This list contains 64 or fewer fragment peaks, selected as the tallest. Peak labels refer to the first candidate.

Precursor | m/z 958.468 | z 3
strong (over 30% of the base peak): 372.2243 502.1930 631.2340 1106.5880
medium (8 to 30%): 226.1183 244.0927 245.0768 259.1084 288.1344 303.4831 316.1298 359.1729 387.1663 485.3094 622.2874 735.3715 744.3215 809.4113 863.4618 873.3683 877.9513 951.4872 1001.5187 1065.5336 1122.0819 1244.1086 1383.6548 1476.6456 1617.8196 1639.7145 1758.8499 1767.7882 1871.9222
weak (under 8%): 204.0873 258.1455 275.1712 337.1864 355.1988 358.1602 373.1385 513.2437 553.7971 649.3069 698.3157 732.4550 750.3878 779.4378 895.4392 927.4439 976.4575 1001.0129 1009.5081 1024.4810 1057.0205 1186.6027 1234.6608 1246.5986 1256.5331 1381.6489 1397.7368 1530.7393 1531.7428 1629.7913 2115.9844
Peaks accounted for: PQ internal (226.1183), GAD internal (244.0927), DE internal (245.0768), y2-NH3 (258.1455), b2 (259.1084), y2 (275.1712), a3 (288.1344), b3 (316.1298), y3-NH3 (355.1988), DEI internal (358.1602), a4 (359.1729), y3 (372.2243), GADE internal (373.1385), b4 (387.1663), y4 (485.3094), b5 (502.1930), EVFH internal (513.2437), y9++ (553.7971), PTEFF internal (622.2874), b6 (631.2340), PTEFFI internal (735.3715), b7 (744.3215), y6 (779.4378), y13++ (809.4113), b8 (873.3683), y14++ (877.9513), y15++ (951.4872), y16++ (1001.0129), y16++ isotope (1001.5187), y17-NH3++ (1057.0205), y17++ (1065.5336), y9 (1106.5880), y18++ (1122.0819), y19++ (1186.6027), y10 (1234.6608), y20++ (1244.1086), y11 (1397.7368), b13 (1476.6456), y13 (1617.8196), b14 (1639.7145), b15 (1767.7882)
Sequences that fit:
1. (-17.03)-QFGADEIEVFHGYYKPTEFFIPQK	0.99
Modifications: cyclisation to pyroglutamate on the N-terminus; Monoisotopic mass: 2872.3748 Da; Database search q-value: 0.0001; Protein: Thioredoxin reductase 1, mitochondrial (Trxr1, P91938); Neutral mass: 2872.382 Da; Order not fixed by the main ion series: Q1-F2, G12-Y13, P16-E18, Q23-K24

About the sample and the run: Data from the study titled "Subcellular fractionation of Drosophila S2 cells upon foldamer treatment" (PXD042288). Sample: Drosophila melanogaster. Conditions of this sample: material: cultured cells; medium: Schneider's Drosophila medium; time: 48 h. Digestion of the proteins employed trypsin. Recorded with HCD fragmentation (instrument: Q Exactive HF).